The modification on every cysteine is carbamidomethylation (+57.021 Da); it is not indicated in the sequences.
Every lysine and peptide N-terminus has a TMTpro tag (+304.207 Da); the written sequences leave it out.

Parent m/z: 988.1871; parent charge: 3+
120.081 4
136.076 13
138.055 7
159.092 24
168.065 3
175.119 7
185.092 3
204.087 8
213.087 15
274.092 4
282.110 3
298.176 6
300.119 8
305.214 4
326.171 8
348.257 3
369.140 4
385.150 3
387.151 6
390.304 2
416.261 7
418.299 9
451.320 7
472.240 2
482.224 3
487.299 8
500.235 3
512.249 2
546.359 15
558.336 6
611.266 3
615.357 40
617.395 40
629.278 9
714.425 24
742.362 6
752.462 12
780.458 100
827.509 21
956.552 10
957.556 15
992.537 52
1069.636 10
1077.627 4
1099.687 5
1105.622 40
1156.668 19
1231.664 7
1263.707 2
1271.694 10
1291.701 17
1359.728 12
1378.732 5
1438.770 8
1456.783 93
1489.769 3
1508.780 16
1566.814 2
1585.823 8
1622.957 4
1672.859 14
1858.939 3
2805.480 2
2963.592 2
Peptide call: LQAYPDIWSEPSDSLELVGAAGALR
Confidence: almost certain, 99%
PTMs: only the fixed ones
Bond coverage: 19 of 24
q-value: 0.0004
Measured neutral mass: 2961.539 Da
Peak annotations:
- y1 +R, 175.119
- y4 +GAL, 416.261
- y5 +A, 487.299
- y6 +A, 558.336
- y7 +G, 615.357
- y8 +V, 714.425
- y9 +L, 827.509
- y10 +E, 956.552
- y11 +L, 1069.636
- y12 +S, 1156.668
- y13 +D, 1271.694
- b1 +L, 418.299
- b2 +Q, 546.359
- b3 +A, 617.395
- b4 +Y, 780.458
- b6 +PD, 992.537
- b7 +I, 1105.622
- b8 +W, 1291.701
- b9 +S, 1378.732
- y16-18, 1566.814
- b10-18, 1489.769
- a1, 390.304
- a4, 752.462
- a7, 1077.627
- a8, 1263.707
- internal PS, 185.092
- internal PD, 213.087
- internal PSD-18, 282.110
- internal PSD, 300.119
- internal PDI, 326.171
- internal PSDS, 387.151
- internal PSDSL, 500.235
- internal PDIW, 512.249
- internal PSDSLE, 629.278
- imm(Y), 136.076
- imm(W), 159.092
- tag ion, 305.214

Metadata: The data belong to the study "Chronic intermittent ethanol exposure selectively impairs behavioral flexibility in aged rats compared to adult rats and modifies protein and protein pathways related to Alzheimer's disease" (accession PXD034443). The analysed material came from Rattus norvegicus. Sample conditions: material: hippocampus; time: aged (70 weeks old at start); tmt mix: ethanol gavage and water gavage rats; fraction: 1. The proteins underwent trypsin digestion. Run on Q Exactive HF.